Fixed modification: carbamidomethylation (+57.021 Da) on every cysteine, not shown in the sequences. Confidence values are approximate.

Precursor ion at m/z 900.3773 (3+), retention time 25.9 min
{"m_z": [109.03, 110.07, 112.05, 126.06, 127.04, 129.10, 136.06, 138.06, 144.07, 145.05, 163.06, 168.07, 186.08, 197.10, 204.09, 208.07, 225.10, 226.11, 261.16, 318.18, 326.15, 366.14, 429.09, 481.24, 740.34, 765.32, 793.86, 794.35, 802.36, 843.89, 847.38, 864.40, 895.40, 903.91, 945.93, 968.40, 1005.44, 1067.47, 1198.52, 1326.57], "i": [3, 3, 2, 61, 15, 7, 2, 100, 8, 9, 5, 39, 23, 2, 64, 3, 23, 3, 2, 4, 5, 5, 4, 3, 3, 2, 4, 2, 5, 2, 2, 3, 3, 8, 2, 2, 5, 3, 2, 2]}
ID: SHTN[Glycan:HexNAc3Hex3]TSHVMQYGNK
Confidence: probable, 90%
Next best: -
Modifications: an N-glycan of composition HexNAc3Hex3 on N4
Calculated mass: 2698.1175 Da
Mass error: -2.7 ppm
Bonds covered: 7 of 13
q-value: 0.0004
Organism: Mus musculus
Measured neutral mass: 2698.110 Da
Stretches of unproven order: S1-H2, N4-H7, M9-Q10, N13-K14
What each peak is: 261.16 (y2 +NK), 318.18 (y3 +G), 481.24 (y4 +Y), 740.34 (y6 +MQ), 225.10 (b2 +SH), 326.15 (b3 +T), 765.32 (b7), 864.40 (b8 +V), 129.10 (y1-H2O), 847.38 (b8-NH3), 197.10 (a2), 138.06 (HexNAc fragment oxonium), 144.07 (HexNAc fragment oxonium), 168.07 (HexNAc-2H2O oxonium), 186.08 (HexNAc-H2O oxonium), 204.09 (HexNAc oxonium), 366.14 (HexHexNAc oxonium), 802.36 (Y0 2+), 903.91 (Y1 2+), 1005.44 (Y2 2+), 110.07 (imm H)

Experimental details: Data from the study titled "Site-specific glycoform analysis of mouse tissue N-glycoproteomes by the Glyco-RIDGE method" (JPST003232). The sample under study is from Mus musculus. The study maps site-specific N-glycoforms across six mouse tissues (kidney, liver, pancreas, spleen, stomach, testis) to compare glycan heterogeneity between tissues. It uses an MS1-based glycopeptide detection method (Glyco-RIDGE). Glycopeptides were desialylated and some were fractionated on reversed-phase (ODS) before LC-MS. Recorded for this sample: material: liver. For digestion, trypsin was used. The instrument in this experiment was LTQ Orbitrap Velos.